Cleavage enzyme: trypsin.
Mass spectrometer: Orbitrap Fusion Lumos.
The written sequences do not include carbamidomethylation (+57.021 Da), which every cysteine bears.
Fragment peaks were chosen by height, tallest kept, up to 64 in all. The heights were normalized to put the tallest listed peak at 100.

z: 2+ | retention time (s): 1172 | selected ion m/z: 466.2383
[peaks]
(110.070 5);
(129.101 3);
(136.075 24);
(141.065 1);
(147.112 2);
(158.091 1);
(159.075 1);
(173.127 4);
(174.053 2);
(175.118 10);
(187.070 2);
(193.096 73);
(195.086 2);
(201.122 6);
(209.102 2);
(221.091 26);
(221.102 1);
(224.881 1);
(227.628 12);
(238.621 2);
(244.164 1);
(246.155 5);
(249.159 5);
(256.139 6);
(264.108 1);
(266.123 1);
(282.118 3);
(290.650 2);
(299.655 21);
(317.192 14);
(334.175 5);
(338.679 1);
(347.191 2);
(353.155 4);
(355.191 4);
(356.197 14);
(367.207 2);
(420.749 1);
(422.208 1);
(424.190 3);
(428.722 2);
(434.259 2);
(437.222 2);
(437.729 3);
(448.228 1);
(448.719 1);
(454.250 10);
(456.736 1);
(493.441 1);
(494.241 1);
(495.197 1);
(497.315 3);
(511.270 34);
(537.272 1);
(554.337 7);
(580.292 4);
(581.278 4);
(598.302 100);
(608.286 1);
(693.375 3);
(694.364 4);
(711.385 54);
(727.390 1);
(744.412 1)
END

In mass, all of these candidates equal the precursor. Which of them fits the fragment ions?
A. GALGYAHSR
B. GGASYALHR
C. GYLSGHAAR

C (GYLSGHAAR).

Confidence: almost certain, 99%
What each peak is: 110.070 [imm. H], 136.075 [imm. Y], 158.091 [y1-NH3], 173.127 [LS-CO internal], 175.118 [y1], 193.096 [a2], 195.086 [GH internal], 201.122 [LS internal], 209.102 [HA internal], 221.091 [b2], 227.628 [y4 2+], 246.155 [y2], 256.139 [y5 2+], 264.108 [SGH-H2O internal], 266.123 [GHA internal], 282.118 [SGH internal], 290.650 [y6-H2O 2+], 299.655 [y6 2+], 317.192 [y3], 334.175 [b3], 347.191 [y7-H2O 2+], 353.155 [SGHA internal], 356.197 [y7 2+], 428.722 [y8-H2O 2+], 437.222 [y4-NH3], 437.729 [y8 2+], 454.250 [y4], 494.241 [y5-NH3], 511.270 [y5], 580.292 [y6-H2O], 581.278 [y6-NH3], 598.302 [y6], 693.375 [y7-H2O], 694.364 [y7-NH3], 711.385 [y7]